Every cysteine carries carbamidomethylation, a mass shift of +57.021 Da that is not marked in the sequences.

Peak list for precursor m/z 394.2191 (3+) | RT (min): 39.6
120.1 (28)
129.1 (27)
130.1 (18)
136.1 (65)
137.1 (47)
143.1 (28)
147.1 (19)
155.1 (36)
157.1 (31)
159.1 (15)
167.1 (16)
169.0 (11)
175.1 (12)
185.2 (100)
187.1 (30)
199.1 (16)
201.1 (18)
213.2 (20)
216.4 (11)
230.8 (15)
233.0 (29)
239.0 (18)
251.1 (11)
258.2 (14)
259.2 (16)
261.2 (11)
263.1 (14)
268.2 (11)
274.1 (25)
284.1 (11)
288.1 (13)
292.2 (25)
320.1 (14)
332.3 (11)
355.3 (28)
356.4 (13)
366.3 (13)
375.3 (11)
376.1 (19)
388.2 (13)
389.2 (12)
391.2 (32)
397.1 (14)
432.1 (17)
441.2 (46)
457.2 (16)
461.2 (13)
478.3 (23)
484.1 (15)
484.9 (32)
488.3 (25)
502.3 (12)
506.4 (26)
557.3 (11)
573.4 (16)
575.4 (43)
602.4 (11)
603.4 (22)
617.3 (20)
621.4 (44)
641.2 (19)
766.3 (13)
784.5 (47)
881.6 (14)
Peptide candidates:
1) VLSPYDLTHK(+8) (99%)
Modified residues: a heavy SILAC label on K10; Elemental formula: C48[13C]6H85N11[15N]2O16; Calculated monoisotopic mass: 1179.6379 Da; Precursor mass error: -2.1 ppm; Explained intensity: 34%; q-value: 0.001; Protein: Large ribosomal subunit protein uL16m (MRPL16, Q9NX20); Protein positions: 229-238; Protein's organism: Homo sapiens; Observed mass: 1179.635 Da; Order not fixed by the main ion series: V1-L2, L7-T8
Ion assignments:
ion	m/z
Y immonium	136.1
y1	155.1
a2	185.2
b2	213.2
y2	292.2
y7²⁺	441.2
y8²⁺	484.9
y4-H2O	488.3
y4	506.4
y5	621.4
y6	784.5
y7	881.6

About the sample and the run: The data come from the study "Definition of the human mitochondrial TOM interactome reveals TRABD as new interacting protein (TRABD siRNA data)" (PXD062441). Source species: Homo sapiens. Recorded for this sample: strain: HEK293 Flp-In T-REx; material: whole cell lysate; medium: SILAC DMEM high glucose with 10% dialyzed FBS; time: 72 h after siRNA transfection; silac mix: TRABD siRNA versus non-targeting siRNA. The protein sample was treated with trypsin for digestion. Data were collected with HCD fragmentation on Orbitrap Ascend. The fragment scans are low resolution (about ±0.5 m/z).